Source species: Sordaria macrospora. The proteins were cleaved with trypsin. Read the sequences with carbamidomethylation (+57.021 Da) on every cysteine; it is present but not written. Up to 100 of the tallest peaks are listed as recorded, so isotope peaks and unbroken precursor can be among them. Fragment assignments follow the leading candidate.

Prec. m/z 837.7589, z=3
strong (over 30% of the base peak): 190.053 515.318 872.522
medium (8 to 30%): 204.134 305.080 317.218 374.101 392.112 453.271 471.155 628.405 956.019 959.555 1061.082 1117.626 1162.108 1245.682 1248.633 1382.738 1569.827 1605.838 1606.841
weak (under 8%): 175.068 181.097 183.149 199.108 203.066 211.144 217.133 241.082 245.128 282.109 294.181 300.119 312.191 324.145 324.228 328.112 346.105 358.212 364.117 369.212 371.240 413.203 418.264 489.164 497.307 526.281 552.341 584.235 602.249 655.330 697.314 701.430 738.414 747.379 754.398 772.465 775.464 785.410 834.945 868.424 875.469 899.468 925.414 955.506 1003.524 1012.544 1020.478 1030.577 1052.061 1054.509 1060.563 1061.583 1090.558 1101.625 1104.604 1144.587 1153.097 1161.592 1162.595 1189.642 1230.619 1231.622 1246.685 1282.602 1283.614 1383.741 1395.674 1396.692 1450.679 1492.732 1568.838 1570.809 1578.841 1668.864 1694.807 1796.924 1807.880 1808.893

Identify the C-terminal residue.
K (lysine).

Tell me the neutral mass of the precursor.
2510.255 Da, obtained as 3 × (m/z − 1.00728).

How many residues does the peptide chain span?
23 amino acid residues.

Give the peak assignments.
181.097 internal-PT-H2O; 183.149 internal-PL-CO; 190.053 b1; 199.108 internal-PT; 203.066 internal-DS; 204.134 y2; 211.144 internal-PL; 217.133 internal-PF-CO; 241.082 b2-CH4SO; 245.128 internal-PF; 282.109 internal-DSP-H2O; 294.181 internal-LPT-H2O; 300.119 internal-DSP; 305.080 b2; 312.191 internal-LPT; 317.218 y3; 324.145 internal-WH; 324.228 internal-PLL; 328.112 b3-CH4SO; 358.212 internal-PFL; 364.117 a3; 369.212 internal-PTIG; 374.101 b3-H2O; 392.112 b3; 413.203 internal-DSPL; 418.264 y4; 453.271 internal-PLLE; 471.155 b4-H2O; 489.164 b4; 497.307 y5-H2O; 515.318 y5; 552.341 internal-PLLEV; 584.235 b5-H2O; 602.249 b5; 628.405 y6; 697.314 b6-H2O; 738.414 internal-PLLEVW; 775.464 y7; 872.522 y8; 955.506 y18 2+; 959.555 y9; 1052.061 y20-NH3 2+; 1117.626 y11; 1153.097 y22-NH3 2+; 1245.682 y13; 1246.685 y13 isotope; 1382.738 y14; 1383.741 y14 isotope; 1796.924 y17

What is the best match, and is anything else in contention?
  [Acetyl]-M[Oxidation]DSPLLEVWHGASASPFLPTIGK (99%)

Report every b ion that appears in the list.
b1, b2, b3, b4 and b5.

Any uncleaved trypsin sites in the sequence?
No, none.

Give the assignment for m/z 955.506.
m/z 955.506 represents y18 2+, namely the last 18 residues (LEVWHGASASPFLPTIGK), charge 2+.